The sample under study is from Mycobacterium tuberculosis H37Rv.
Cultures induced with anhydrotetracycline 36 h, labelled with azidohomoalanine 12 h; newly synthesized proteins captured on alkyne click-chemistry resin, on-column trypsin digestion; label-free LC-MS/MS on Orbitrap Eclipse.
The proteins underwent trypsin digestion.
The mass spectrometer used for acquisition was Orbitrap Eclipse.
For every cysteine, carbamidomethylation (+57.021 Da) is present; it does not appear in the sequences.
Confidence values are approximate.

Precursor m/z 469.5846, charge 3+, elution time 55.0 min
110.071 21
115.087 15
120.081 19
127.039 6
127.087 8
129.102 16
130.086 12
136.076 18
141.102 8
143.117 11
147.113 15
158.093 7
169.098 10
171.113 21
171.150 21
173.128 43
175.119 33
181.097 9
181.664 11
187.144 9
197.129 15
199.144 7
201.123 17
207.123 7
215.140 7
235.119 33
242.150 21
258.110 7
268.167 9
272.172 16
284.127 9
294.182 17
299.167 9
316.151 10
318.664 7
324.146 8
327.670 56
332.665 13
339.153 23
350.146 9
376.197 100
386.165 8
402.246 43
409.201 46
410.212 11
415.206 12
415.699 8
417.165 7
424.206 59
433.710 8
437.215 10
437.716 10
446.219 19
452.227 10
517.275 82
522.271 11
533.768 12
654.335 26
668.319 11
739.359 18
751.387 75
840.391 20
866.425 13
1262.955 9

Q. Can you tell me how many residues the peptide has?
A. Residue count: 14.

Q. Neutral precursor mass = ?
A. (m/z − 1.00728) × 3 = 1405.732 Da.

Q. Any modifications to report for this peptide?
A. Yes, the peptide has deamidation on N10.

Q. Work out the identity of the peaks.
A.
110.071	imm. H
115.087	a(2)
143.117	internal AV-CO
158.093	y(1)-NH3
171.113	internal AV
171.150	internal VV-CO
173.128	internal SI-CO
175.119	y(1)
199.144	internal VV
201.123	internal SI
207.123	internal PH-CO
235.119	internal PH
242.150	b(3)
316.151	internal SID
327.670	y(6)^2+
350.146	internal DPH
376.197	y(7)^2+
402.246	y(4)
433.710	y(8)^2+
517.275	y(5)
533.768	y(10)^2+
654.335	y(6)
751.387	y(7)

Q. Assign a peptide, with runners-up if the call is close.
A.
1. AAVVSIDPHN(+0.98)GAVR (0.98)

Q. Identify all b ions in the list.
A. b3.